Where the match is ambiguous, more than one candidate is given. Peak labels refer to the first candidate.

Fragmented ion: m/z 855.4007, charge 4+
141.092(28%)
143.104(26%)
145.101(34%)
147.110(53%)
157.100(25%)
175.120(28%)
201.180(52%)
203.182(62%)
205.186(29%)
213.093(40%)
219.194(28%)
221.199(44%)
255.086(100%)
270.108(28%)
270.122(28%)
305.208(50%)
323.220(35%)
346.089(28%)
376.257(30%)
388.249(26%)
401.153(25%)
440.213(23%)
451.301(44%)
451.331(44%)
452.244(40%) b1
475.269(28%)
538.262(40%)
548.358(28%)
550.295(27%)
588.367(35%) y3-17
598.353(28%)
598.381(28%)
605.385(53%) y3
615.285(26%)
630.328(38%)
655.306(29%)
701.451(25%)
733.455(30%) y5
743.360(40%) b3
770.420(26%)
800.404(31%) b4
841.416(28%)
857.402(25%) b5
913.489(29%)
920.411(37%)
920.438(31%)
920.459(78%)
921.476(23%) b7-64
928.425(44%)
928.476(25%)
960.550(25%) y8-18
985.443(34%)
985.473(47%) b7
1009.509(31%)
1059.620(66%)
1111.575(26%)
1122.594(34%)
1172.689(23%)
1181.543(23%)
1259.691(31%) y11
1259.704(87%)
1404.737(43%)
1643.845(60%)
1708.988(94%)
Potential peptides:
  [iTRAQ8plex]-M[Oxidation]YQGGAGPDMGAGAMDDDVPPSASSGAGPK[iTRAQ8plex]: strong
PTMs: an iTRAQ 8-plex tag on the N-terminus, oxidation on M1 and an iTRAQ 8-plex tag on K30; Mass error: +0.0 ppm; Explained intensity: 16%; Protein: Heat shock cognate 70 kDa protein (Ahy_A04g017192, A0A445DA84); Location: 443-472; Protein's organism: Arachis hypogaea

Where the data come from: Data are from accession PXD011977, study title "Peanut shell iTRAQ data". Sample origin: Arachis hypogaea. Experimental condition: run type: fraction series; material: shell; extract: high-pH reversed-phase peptide fraction; itraq channels: mixed treatment conditions. The protein sample was treated with trypsin for digestion. Instrument: TripleTOF 5600.